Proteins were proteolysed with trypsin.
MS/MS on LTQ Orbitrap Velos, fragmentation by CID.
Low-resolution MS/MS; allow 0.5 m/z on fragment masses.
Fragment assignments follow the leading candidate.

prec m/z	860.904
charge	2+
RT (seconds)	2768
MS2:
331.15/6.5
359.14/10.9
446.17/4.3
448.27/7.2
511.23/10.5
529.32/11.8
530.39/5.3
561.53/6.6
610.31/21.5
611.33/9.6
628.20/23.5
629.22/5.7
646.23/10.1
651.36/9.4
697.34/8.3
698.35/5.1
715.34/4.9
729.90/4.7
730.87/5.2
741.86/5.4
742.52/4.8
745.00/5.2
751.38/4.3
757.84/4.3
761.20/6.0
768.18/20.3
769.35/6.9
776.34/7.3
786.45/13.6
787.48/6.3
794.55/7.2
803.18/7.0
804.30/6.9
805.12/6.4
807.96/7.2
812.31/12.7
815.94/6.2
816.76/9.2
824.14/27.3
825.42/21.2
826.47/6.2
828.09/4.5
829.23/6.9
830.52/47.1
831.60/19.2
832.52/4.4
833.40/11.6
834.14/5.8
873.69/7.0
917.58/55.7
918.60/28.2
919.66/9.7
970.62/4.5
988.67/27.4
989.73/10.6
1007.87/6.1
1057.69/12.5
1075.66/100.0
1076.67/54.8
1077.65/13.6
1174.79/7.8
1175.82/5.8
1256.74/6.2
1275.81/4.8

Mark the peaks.
331.15 = a2 | 359.14 = b2 | 446.17 = b3 | 448.27 = y4 | 529.32 = b4-18 or y11-18(2+) | 561.53 = y5 | 628.20 = b5-18 | 629.22 = b5-18 M+1 | 646.23 = b5 | 715.34 = b6-18 | 776.34 = a7 | 786.45 = b7-18 | 787.48 = b7-18 M+1 | 804.30 = b7 | 830.52 = y8 | 831.60 = y8 M+1 | 917.58 = y9 | 918.60 = y9 M+1 | 970.62 = y10-18 | 988.67 = y10 | 989.73 = y10 M+1 | 1057.69 = y11-18 | 1075.66 = y11 | 1076.67 = y11 M+1 | 1174.79 = y12 | 1175.82 = y12 M+1 | 1275.81 = y13

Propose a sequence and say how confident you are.
DY[+79.9663]STVSASPTALSTLK
ID confidence: 95%

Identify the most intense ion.
The peak at m/z 1075.66 comes from y11, that is, the last 11 residues (SASPTALSTLK), charge 1+.